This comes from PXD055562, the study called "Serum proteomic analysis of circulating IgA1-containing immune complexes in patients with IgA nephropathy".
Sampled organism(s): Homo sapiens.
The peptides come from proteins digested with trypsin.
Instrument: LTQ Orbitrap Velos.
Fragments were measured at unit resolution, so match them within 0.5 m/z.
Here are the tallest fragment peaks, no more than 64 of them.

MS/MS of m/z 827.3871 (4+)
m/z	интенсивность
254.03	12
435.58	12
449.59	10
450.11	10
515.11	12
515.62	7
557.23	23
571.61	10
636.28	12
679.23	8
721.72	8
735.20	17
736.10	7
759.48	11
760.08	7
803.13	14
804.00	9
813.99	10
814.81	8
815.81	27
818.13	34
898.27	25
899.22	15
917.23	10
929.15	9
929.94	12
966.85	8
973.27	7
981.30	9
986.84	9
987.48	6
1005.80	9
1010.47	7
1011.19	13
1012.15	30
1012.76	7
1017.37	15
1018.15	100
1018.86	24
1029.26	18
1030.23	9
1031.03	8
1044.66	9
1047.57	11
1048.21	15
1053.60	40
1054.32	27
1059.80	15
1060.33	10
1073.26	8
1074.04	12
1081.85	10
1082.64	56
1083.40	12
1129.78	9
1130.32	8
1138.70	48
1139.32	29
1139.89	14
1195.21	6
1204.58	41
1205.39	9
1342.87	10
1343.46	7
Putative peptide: RPHETGGYMLECVCLGNGKGEWTCKPIAEK
Match confidence: highly likely
Mods: none
Intensity explained: 47%
Protein: Fibronectin (FN1, P02751)
Position in protein: 156-185
Taxon: Homo sapiens
Order taken from the database: R1-P2, H3-E4, V13-G20, E21-K25, P26-I27, A28-E29
Peak identities: 557.23 [y5+] | 1204.58 [y10+] | 966.85 [y18++] | 1018.15 [y19++] | 1082.64 [y20++] | 1139.32 [y21++] | 760.08 [y21+++] | 1343.46 [y25++] | 929.94 [y26+++] | 254.03 [b2+] | 735.20 [b7+] | 898.27 [b8+] | 449.59 [b8++] | 1029.26 [b9+] | 515.11 [b9++] | 636.28 [b11++] | 987.48 [b27+++] | 1054.32 [b29+++] | 1074.04 [y20-H2O++] | 917.23 [y17++ or b25+++] | 736.10 [b7+ isotope] | 899.22 [b8+ isotope] | 1030.23 [b9+ isotope] | 1205.39 [y10+ isotope]